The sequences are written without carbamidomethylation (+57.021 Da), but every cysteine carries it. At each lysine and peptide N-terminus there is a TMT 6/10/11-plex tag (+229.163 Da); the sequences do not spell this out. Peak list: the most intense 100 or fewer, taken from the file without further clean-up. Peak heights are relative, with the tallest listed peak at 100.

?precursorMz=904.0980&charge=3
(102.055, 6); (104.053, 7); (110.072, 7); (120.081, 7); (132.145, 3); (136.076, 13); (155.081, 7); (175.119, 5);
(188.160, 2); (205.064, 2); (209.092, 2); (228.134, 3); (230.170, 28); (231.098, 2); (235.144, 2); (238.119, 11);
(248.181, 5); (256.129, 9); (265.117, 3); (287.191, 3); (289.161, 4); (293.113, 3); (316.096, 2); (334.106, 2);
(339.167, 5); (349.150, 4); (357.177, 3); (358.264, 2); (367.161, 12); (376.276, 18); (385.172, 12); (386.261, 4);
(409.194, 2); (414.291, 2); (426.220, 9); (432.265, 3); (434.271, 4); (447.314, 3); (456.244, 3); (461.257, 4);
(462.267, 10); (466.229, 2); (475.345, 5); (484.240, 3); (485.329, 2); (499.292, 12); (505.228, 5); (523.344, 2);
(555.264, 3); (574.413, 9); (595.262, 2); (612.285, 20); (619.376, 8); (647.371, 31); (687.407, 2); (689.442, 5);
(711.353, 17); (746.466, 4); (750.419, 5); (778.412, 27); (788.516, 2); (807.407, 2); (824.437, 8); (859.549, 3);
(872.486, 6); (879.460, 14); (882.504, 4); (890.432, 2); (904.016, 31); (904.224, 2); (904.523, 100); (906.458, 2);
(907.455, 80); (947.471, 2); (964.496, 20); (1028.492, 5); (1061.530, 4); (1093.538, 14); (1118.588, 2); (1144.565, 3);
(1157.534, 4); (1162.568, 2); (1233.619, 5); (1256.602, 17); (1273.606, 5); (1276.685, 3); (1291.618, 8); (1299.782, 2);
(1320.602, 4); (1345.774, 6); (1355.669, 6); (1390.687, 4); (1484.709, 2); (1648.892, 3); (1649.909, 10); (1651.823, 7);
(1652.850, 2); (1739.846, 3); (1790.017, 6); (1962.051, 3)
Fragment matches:
y1 175.119
y2 289.161
y3 426.220
y4 555.264
y5 612.285
y6 711.353
y7 824.437
y9 1028.492
y10 1157.534
y11 1320.602
b1 287.191
b2 386.261
b4 647.371
b5 778.412
b6 907.455
b8 1061.530
b9 1162.568
b10 1291.618
b11 1390.687
y3-17 409.194
y5-17 595.262
y7-17 807.407
y9-64 964.496
y10-64 1093.538
y11-64 1256.602
y12-64 1355.669
y13-64 1484.709
b6-17 890.432
b9-18 1144.565
b10-18 1273.606
a2 358.264
a4 619.376
a5 750.419
a6 879.460
PG internal 155.081
GM[Oxidation] internal 205.064
TE internal 231.098
PGT-18 internal 238.119
PGT internal 256.129
YE-28 internal 265.117
YE internal 293.113
EGM[Oxidation]-18 internal 316.096
EGM[Oxidation] internal 334.106
EPGT internal 385.172
PGTEV internal 484.240
immonium E 102.055
immonium M 104.053
immonium H 110.072
immonium F 120.081
immonium Y 136.076
intact tag 230.170
Interpretation: GVNFMEPGTEVYEGM[Oxidation]IVGEHNR (confidence 99%)
Modifications: oxidation on M15; Calculated monoisotopic mass: 2709.2730 Da; Intensity explained: 58%; Backbone bonds with an ion: 18 of 21; Order taken from the database: N3-F4, P7-G8, G14-M15

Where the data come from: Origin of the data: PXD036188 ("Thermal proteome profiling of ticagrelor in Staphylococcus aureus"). Organism of origin: Staphylococcus aureus. Sample details: tmt mix: ticagrelor doses and temperatures (2D thermal proteome profiling). Protease for the digest: trypsin. Acquisition instrument: Q Exactive.